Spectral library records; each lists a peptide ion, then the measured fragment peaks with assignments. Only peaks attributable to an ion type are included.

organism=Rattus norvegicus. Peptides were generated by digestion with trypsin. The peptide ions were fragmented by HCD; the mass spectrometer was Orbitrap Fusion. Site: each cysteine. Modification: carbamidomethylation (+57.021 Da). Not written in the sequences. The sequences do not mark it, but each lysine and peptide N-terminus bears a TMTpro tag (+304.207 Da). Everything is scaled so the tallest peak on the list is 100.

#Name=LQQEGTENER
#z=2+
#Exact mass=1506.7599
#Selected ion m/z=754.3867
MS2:
158.0924(15) "y1-NH3"
175.1189(98) "y1"
304.1612(16) "y2"
305.2142(47) "tag ion"
390.3036(39) "a1"
401.1777(23) "y3-NH3"
418.2045(39) "y3"
418.2982(74) "b1"
546.3564(48) "b2"
674.4142(27) "b3"
705.3156(100) "y6"
745.3813(13) "precursor-H2O²⁺"
745.8766(27) "precursor-NH3²⁺"
803.4572(28) "b4"
834.3575(16) "y7"
860.4771(18) "b5"
962.4144(18) "y8"
1072.4626(11) "y9-H2O"
1073.4513(18) "y9-NH3"
1090.4744(30) "y9"
1090.5748(16) "b7"
How sure: high

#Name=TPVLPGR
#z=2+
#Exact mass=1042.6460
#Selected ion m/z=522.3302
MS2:
155.0815(10) "internal-PG"
157.1084(4) "y1-H2O"
158.0924(13) "y1-NH3"
169.1336(18) "internal-PV-CO"
175.1190(61) "y1"
183.1493(3) "internal-LP-CO"
197.1284(20) "internal-PV"
211.1442(3) "internal-LP"
215.1138(11) "y2-NH3"
232.1407(3) "y2"
268.1654(2) "internal-LPG"
305.2144(16) "tag ion"
310.2125(25) "internal-PVL"
311.1830(3) "y3-H2O"
312.1666(100) "y3-NH3"
319.7031(2) "y6²⁺"
329.1931(67) "y3"
378.2672(15) "a1"
406.2621(80) "b1"
425.2505(14) "y4-NH3"
442.2766(16) "y4"
513.3244(5) "precursor-H2O²⁺"
541.3438(2) "y5"
574.3883(14) "a3"
602.3831(53) "b3"
621.3719(9) "y6-NH3"
638.3983(67) "y6"
687.4721(6) "a4"
715.4673(30) "b4"
How sure: high

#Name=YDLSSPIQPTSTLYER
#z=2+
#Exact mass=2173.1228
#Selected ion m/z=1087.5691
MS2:
175.1190(25) "y1"
305.2148(21) "tag ion"
440.2829(29) "a1"
468.2778(39) "b1"
583.3039(100) "b2"
696.3882(19) "b3"
783.4197(21) "b4"
852.4407(15) "b5-H2O"
870.4538(23) "b5"
966.4897(30) "y8"
1078.5641(14) "precursor-H2O²⁺"
1080.5900(16) "b7"
1208.6498(21) "b8"
1304.6841(26) "y11"
1391.7096(18) "y12"
1478.7488(22) "y13"
1591.8352(30) "y14"
How sure: high